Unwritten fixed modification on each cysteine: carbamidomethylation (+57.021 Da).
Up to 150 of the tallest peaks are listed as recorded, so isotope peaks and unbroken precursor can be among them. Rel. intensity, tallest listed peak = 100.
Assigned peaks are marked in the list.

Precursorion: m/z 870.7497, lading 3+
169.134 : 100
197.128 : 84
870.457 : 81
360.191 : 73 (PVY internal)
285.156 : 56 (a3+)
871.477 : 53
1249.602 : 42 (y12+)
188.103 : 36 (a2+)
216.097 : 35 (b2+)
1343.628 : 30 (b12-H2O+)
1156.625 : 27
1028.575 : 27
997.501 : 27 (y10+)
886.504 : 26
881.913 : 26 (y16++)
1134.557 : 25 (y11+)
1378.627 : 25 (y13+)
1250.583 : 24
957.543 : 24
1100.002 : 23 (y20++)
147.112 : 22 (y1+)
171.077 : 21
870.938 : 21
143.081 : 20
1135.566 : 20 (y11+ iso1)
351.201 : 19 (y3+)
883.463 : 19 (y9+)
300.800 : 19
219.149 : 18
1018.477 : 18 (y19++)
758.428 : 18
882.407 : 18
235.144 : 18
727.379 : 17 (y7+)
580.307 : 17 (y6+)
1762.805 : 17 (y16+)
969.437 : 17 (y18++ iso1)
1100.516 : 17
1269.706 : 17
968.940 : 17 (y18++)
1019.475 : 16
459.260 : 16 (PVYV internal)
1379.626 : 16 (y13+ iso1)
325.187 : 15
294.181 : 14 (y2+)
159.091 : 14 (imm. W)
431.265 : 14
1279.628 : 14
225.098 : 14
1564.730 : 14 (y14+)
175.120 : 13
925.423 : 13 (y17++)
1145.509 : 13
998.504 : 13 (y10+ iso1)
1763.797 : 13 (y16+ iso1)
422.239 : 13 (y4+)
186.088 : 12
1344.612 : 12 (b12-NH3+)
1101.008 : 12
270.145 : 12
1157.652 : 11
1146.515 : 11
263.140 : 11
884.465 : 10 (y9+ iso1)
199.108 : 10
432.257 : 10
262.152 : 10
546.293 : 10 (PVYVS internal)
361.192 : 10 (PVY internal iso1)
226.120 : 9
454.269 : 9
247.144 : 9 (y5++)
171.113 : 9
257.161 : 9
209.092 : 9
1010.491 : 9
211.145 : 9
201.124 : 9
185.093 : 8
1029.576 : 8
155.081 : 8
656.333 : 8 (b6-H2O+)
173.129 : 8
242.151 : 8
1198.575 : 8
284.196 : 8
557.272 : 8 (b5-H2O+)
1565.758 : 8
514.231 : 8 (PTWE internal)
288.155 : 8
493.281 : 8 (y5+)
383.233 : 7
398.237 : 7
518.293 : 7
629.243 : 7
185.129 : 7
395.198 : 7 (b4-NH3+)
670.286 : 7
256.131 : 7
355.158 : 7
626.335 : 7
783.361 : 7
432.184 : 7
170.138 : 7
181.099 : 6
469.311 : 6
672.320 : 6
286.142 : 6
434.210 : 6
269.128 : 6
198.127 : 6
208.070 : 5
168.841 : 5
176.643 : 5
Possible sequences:
1. NTPVYVSSPTWEN(+0.98)HNGVFSAAGFK (confidence 95%)
Calculated monoisotopic mass: 2609.2187 Da | Protein: Aspartate aminotransferase, cytoplasmic (Got1, P13221)

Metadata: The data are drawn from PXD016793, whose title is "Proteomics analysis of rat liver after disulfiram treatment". Biological source: Rattus norvegicus. The protein sample was treated with trypsin for digestion. Precursors were fragmented using HCD; instrument: Q Exactive.